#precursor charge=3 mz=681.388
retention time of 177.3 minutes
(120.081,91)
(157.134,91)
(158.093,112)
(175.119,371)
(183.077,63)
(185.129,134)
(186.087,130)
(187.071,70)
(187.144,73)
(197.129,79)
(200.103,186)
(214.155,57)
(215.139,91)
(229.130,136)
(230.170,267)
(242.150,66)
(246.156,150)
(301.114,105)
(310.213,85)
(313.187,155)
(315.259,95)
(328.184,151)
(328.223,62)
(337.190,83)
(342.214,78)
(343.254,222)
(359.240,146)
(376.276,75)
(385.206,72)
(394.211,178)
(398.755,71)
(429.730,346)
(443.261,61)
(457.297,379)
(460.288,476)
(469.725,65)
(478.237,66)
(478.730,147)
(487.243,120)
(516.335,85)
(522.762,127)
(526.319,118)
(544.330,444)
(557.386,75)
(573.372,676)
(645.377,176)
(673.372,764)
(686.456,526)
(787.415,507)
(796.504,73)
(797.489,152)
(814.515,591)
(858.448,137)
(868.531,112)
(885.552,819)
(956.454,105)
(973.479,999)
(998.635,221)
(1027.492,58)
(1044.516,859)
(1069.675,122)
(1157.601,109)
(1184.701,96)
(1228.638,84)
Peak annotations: y1 at 175.119 | y2 at 246.156 | y3 at 359.240 | y4 at 460.288 | y5 at 573.372 | y6 at 686.456 | y7 at 814.515 | y8 at 885.552 | y9 at 998.635 | y10 at 1069.675 | y11 at 1184.701 | b1 at 343.254 | b2 at 457.297 | b3 at 544.330 | b4 at 673.372 | b5 at 787.415 | b6 at 858.448 | b7 at 973.479 | b8 at 1044.516 | b9 at 1157.601 | b10 at 1228.638 | y1-NH3 at 158.093 | y2-NH3 at 229.130 | y3-NH3 at 342.214 | y4-NH3 at 443.261 | y7-H2O at 796.504 | y7-NH3 at 797.489 | y7-H2O(2+) at 398.755 | y8-NH3 at 868.531 | b3-H2O at 526.319 | b7-NH3 at 956.454 | b8-NH3 at 1027.492 | a1 at 315.259 | a3 at 516.335 | a4 at 645.377 | internal AL-CO at 157.134 | internal AL at 185.129 | internal NA at 186.087 | internal AD at 187.071 | internal LT-CO at 187.144 | internal LT-H2O at 197.129 | internal AQ at 200.103 | internal QL-CO at 214.155 | internal LT at 215.139 | internal QL at 242.150 | internal NAD at 301.114 | internal LLT-H2O at 310.213 | internal LAQ at 313.187 | internal LLT at 328.223 | tag ion at 230.170
Rank 1: [TMT6plex]-INSENADALAQLLTLAR [99%]
Formula: C85[13C]4H153N24[15N]O29; Calculated monoisotopic mass: 2041.1371 Da; Bonds covered: 16 of 16; Taxon: Homo sapiens; Observed mass: 2041.142 Da; Order not fixed by the main ion series: none

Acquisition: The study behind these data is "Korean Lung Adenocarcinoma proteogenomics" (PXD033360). Sample from Homo sapiens. Experimental condition: material: lung tissue; clinical group: never-smoker lung adenocarcinoma without EGFR or ALK alteration; extract: tryptic peptides, high-pH reversed-phase fraction, global proteome; fraction: 13. Proteins were subjected to digestion with trypsin. Peptides were fragmented with HCD and the spectra were recorded on Q Exactive.